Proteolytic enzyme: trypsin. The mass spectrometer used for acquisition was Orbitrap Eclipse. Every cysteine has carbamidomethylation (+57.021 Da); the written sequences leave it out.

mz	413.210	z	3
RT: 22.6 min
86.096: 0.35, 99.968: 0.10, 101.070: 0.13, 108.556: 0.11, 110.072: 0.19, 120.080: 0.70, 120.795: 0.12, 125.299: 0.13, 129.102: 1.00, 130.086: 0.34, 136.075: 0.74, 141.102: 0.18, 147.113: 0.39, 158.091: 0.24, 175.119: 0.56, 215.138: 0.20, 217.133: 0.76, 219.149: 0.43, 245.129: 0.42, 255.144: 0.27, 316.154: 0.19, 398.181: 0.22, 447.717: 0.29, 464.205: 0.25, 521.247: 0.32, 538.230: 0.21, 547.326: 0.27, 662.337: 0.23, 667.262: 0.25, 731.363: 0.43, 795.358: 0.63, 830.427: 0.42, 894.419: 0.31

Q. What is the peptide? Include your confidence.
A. VPFVKEDM[+15.9949]EK
Est. probability: 99%

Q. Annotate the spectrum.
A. 147.113 (y1); 667.262 (y5); 795.358 (y6); 398.181 (y6++); 894.419 (y7); 447.717 (y7++); 521.247 (y8++); 129.102 (y1-H2O); 130.086 (y1-NH3); 830.427 (y7-CH4SO); 120.080 (imm F)

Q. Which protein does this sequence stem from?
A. Peptidase M16, alpha subunit, putative (TGME49_202680, S8GED8), residues 74 to 83.

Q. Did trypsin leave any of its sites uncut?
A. 1 altogether: after K5.

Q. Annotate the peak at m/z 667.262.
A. m/z 667.262 corresponds to y5, i.e. the last 5 residues (EDMEK), charge 1+.